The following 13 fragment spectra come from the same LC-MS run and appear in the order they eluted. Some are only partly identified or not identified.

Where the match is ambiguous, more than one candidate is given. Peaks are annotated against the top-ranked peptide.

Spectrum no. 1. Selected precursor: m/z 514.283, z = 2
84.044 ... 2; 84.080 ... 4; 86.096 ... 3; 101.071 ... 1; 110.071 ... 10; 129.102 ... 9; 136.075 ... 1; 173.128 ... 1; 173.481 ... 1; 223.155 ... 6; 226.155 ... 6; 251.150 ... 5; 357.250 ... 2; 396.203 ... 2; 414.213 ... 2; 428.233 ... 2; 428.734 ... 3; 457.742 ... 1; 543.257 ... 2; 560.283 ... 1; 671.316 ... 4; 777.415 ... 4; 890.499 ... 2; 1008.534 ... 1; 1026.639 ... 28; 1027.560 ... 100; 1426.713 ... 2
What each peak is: y3 +PKI 357.250, y6 +YEQ 777.415, y7 +L 890.499, b2 +HL 251.150, b3 +Y 414.213, b4 +E 543.257, b5 +Q 671.316, b3-H2O 396.203, a2 223.155, prec 1027.560, imm. E-H2O 84.044, imm. K-NH3 84.080, imm. L/I 86.096, imm. Q 101.071, imm. H 110.071, imm. Y 136.075
Putative IDs:
  HLYEQPKI	99%
Organism: Homo sapiens
Order not fixed by the main ion series: P6-I8

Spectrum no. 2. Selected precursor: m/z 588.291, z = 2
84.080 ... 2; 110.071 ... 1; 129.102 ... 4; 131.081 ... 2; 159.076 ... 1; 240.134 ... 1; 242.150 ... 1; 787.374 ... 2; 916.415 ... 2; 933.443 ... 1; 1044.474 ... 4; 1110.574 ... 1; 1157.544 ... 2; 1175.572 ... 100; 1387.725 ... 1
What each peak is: b2 +SA 159.076, b7 787.374, b8 +E 916.415, b9 +Q 1044.474, y2-H2O 242.150, a2 131.081, prec 1175.572, imm. K-NH3 84.080, imm. H 110.071
Putative IDs:
  SAEKAYHEQL	90%
Order not fixed by the main ion series: S1-A2, E3-H7

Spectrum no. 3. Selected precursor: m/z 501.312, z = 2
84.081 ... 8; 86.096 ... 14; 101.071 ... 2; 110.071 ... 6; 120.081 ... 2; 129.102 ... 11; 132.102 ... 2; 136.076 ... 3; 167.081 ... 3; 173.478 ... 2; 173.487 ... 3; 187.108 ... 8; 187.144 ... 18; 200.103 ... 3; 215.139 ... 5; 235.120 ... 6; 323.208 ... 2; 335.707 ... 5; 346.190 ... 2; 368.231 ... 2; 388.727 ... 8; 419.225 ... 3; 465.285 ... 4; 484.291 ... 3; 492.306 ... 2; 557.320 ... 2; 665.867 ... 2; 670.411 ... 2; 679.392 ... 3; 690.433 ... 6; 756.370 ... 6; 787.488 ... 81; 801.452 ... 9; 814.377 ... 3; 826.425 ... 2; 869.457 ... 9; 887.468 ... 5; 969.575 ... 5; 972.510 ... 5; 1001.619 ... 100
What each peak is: y3 +HLV 368.231, y4 +P 465.285, y6 +PK 690.433, y7 +P 787.488, b2 +TL 215.139, a2 187.144, prec-H2O 2+ 492.306, prec 1001.619, internal-PPK 323.208, internal-PPKPH 557.320, internal-PPKPHL 670.411, imm. K-NH3 84.081, imm. L/I 86.096, imm. H 110.071
Putative IDs:
  TLPPKPHLV	95%
Organism: Homo sapiens
Order not fixed by the main ion series: T1-L2, P4-K5, H7-V9

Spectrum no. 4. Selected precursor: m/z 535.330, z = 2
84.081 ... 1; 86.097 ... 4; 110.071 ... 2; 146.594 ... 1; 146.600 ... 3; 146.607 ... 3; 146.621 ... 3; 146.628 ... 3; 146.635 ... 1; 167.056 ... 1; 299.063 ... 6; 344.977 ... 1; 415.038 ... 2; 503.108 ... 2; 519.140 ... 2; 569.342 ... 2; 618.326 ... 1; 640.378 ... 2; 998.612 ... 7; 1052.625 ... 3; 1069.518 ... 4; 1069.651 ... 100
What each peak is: b5 569.342, b6 +A 640.378, prec 1069.651, imm. L/I 86.097
Putative IDs:
  RIVAEAIARA	60%

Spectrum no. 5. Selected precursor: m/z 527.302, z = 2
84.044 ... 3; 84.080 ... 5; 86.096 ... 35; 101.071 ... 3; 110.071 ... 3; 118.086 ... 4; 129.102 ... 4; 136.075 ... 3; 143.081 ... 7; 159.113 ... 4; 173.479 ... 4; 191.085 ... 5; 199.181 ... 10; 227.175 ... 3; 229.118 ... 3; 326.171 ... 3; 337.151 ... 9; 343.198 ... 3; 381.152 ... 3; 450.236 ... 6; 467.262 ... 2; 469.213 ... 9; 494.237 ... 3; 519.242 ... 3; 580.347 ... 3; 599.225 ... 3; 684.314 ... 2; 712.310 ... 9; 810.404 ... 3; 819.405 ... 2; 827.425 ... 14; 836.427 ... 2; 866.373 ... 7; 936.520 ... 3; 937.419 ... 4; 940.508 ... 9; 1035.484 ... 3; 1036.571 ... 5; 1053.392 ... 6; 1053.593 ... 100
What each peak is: y1 +V 118.086, y7 827.425, y8 +L 940.508, b2 +LL 227.175, b8 936.520, y2-NH3 229.118, y7-NH3 810.404, a2 199.181, prec 1053.593, internal-LPD 326.171, internal-QQLP 467.262, imm. Q-NH3 84.044, imm. L/I 86.096, imm. Q 101.071
Putative IDs:
  LLQQLPDQV	85%
Organism: Homo sapiens
Order not fixed by the main ion series: Q3-Q8

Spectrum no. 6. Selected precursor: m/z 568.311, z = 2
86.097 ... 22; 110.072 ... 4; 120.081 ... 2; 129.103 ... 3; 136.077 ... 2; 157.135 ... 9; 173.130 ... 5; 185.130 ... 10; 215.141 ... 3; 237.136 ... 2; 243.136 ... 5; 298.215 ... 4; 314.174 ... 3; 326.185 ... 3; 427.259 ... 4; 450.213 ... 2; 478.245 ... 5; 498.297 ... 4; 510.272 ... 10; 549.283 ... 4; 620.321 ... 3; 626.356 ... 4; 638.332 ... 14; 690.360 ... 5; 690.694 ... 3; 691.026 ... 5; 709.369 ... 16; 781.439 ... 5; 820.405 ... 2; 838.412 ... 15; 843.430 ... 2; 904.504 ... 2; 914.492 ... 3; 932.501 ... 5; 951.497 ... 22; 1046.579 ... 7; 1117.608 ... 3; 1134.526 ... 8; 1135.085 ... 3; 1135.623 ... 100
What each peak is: y3 +HVA 326.185, y5 +PS 510.272, y7 +AG 638.332, y8 +A 709.369, y9 +E 838.412, y10 +L 951.497, b2 +AL 185.130, b3 +L 298.215, b4 +E 427.259, b5 +A 498.297, b7 +AG 626.356, b11 1046.579, y6-H2O 549.283, y7-H2O 620.321, y9-H2O 820.405, a2 157.135, prec 1135.623, internal-LE-CO 215.141, internal-HV 237.136, internal-LE 243.136, internal-LEA 314.174, imm. L/I 86.097, imm. H 110.072
Putative IDs:
  ALLEAAGPSHVA	99%
Organism: Homo sapiens
Order not fixed by the main ion series: A1-L2, A6-G7, P8-S9, H10-V11

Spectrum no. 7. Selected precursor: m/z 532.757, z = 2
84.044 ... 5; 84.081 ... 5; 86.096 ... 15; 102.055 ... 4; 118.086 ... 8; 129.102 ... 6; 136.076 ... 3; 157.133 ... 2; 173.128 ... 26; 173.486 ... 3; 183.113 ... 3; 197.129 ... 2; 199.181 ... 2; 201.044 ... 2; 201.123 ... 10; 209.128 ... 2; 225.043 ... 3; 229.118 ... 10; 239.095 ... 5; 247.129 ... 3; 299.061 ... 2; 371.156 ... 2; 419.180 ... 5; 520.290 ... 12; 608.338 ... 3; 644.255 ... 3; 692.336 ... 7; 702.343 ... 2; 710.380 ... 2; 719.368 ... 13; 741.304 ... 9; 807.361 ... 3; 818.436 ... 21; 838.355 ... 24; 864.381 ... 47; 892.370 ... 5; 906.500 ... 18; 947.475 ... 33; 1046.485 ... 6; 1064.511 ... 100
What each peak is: y4 520.290, y6 +GD 692.336, y7 +D 807.361, y8 +G 864.381, b2 +SL 201.123, b2-H2O 183.113, a2 173.128, imm. L/I 86.096
Putative IDs:
  SLGDGDIRTM	90%
Organism: Homo sapiens
Order not fixed by the main ion series: S1-L2, G5-D6, I7-M10

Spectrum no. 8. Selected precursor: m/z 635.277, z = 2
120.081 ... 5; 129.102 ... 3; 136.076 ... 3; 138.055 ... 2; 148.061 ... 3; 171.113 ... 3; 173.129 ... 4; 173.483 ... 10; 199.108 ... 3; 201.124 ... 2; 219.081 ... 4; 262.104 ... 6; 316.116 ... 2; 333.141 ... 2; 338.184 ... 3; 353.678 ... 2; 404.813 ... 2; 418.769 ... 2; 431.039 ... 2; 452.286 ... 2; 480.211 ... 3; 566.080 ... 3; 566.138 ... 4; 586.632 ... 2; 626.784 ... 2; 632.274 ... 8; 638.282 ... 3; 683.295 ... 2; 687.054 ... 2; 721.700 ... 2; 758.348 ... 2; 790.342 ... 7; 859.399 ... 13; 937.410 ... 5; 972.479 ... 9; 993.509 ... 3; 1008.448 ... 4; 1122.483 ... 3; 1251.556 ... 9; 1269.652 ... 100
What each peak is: y1 +E 148.061, y2 +N 262.104, y3 +A 333.141, y4 +F 480.211, y6 +SA 638.282, b2 +AM(ox) 219.081, b6 632.274, b8 +SA 790.342, b9 +F 937.410, b10 +A 1008.448, b11 +N 1122.483, y3-NH3 316.116, imm. F 120.081
Putative IDs:
  AM(ox)IDGQSAFANE	99%
Organism: Homo sapiens
Order not fixed by the main ion series: A1-M2, I3-Q6, S7-A8

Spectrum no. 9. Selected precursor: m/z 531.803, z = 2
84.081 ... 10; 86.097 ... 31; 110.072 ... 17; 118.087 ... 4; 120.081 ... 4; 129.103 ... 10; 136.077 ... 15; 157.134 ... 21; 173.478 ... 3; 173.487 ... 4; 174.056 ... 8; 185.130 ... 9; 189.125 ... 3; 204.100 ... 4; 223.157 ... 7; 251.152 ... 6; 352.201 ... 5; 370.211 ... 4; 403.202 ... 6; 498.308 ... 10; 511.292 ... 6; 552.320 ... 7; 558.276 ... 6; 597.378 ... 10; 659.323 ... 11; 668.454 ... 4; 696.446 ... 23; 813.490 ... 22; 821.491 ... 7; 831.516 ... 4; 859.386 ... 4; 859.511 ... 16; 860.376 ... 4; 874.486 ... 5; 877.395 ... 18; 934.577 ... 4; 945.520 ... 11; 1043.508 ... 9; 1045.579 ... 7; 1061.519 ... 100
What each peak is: y2 +NA 204.100, b4 498.308, b5 +V 597.378, b6 +V 696.446, b7 +Y 859.511, a6 668.454, a7 831.516, imm. L/I 86.097, imm. Y 136.077
Putative IDs:
  RIIDVVYNA	85%
Order not fixed by the main ion series: R1-D4, N8-A9

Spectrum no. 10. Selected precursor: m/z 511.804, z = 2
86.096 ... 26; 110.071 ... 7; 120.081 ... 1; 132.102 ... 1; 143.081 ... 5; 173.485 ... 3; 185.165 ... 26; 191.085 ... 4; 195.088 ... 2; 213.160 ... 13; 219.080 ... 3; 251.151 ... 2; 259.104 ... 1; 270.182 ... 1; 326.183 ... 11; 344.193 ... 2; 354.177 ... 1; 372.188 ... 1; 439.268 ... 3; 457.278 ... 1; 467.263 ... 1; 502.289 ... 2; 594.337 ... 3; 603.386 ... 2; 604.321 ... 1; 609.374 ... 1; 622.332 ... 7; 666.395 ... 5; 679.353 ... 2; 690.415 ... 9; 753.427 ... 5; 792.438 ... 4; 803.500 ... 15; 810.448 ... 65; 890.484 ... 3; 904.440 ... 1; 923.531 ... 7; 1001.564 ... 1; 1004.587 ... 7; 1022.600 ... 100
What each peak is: y1 +L 132.102, y3 +HG 326.183, y4 +L 439.268, y6 +GI 609.374, y7 +G 666.395, y8 +S 753.427, y9 +G 810.448, y10 +I 923.531, b2 +VI 213.160, b3 +G 270.182, y9-H2O 792.438, a2 185.165, prec 1022.600, internal-HG 195.088, internal-LH 251.151, internal-GSGG 259.104, imm. L/I 86.096, imm. H 110.071
Putative IDs:
  VIGSGGILHGL	99%
Organism: Homo sapiens
Order not fixed by the main ion series: G6-I7, H9-G10
Likely co-fragmented peptide: SMLSTRLTL (2+), giving b2 219.080, y5 603.386, y6 690.415, y7 803.500, b8 890.484

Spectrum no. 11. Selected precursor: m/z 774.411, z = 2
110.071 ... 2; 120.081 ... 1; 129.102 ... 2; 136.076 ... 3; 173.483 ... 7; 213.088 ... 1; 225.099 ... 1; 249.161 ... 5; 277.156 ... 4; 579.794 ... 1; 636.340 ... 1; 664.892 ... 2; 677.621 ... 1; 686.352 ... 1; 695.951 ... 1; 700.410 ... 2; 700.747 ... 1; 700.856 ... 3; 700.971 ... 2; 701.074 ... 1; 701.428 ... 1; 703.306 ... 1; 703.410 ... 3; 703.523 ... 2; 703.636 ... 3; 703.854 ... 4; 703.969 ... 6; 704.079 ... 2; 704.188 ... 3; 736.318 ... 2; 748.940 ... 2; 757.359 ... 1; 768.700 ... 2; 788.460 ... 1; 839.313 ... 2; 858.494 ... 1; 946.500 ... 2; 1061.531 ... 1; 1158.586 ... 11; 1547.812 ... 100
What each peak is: y6 686.352, y8 +FL 946.500, y9 +D 1061.531, y10 +P 1158.586, y10 2+ 579.794, y11 2+ +L 636.340, b2 +YL 277.156, a2 249.161, prec 1547.812, imm. H 110.071, imm. F 120.081, imm. Y 136.076
Putative IDs:
  YLLPDFLSEHSKV	90%
Organism: Homo sapiens
Order not fixed by the main ion series: Y1-L2, F6-L7, S8-V13

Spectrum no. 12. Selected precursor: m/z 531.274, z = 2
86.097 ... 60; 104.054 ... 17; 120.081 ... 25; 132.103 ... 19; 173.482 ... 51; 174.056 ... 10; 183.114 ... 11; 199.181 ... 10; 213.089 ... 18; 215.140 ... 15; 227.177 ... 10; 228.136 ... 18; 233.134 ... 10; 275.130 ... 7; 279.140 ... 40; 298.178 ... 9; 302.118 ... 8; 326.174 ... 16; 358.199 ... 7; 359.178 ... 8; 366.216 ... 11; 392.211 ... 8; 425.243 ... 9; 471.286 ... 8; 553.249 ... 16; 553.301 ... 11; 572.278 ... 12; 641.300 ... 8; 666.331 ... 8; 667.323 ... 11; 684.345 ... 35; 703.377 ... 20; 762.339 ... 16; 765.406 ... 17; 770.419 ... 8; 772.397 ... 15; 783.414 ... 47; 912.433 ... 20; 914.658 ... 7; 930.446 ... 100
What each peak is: y1 +L 132.103, y2 +M(ox) 279.140, y6 703.377, b2 +QV 228.136, b3 +M 359.178, b6 +PDI 684.345, b7 +V 783.414, b8 +M(ox) 930.446, y2-CH4SO 215.140, y7-CH4SO 770.419, b5-H2O 553.249, b6-H2O 666.331, b6-NH3 667.323, b7-H2O 765.406, b8-H2O 912.433, internal-PD 213.089, internal-PDI 326.174, internal-PDIV 425.243, internal-PDIVM(ox) 572.278, imm. L/I 86.097, imm. M 104.054
Putative IDs:
  QVMPDIVM(ox)L	99%
Organism: Homo sapiens
Order not fixed by the main ion series: Q1-V2, P4-I6

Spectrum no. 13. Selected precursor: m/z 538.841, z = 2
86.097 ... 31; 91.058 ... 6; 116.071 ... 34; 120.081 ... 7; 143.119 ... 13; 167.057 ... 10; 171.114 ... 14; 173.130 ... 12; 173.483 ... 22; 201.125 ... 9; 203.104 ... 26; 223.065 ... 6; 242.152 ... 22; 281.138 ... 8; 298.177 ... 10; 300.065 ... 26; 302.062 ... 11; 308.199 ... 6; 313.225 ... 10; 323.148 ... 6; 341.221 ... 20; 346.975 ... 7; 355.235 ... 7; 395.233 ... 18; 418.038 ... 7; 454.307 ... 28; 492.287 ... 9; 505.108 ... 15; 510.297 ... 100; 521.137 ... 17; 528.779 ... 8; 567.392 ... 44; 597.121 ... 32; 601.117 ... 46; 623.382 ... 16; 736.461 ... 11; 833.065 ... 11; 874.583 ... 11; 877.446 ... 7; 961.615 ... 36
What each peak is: y1 +P 116.071, y2 +S 203.104, y5 +PPL 510.297, y6 +L 623.382, y7 +I 736.461, b2 +GL 171.114, b3 +A 242.152, b4 +V 341.221, b5 +I 454.307, b6 +L 567.392, b9 +PPL 874.583, b10 +S 961.615, y3-H2O 298.177, y4-H2O 395.233, y5-H2O 492.287, a2 143.119, a4 313.225, internal-LS-CO 173.130, internal-LS 201.125, internal-LPP 308.199, imm. L/I 86.097
Putative IDs:
  GLAVILPPLSP	99%
Organism: Homo sapiens
Order not fixed by the main ion series: G1-L2, P7-L9

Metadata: Organism: Homo sapiens. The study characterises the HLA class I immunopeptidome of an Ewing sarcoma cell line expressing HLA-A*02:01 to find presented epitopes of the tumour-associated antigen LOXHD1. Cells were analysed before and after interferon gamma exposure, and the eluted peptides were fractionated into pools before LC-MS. Recorded for this sample: run type: fraction series; strain: SK-N-MC expressing HLA-A*02:01; material: cells; health: Ewing sarcoma; treatment: untreated; extract: HLA class I peptides (bb7.2 immunoprecipitation); fraction: 6. Measurement was carried out with no protease digestion. Recorded on Orbitrap Fusion.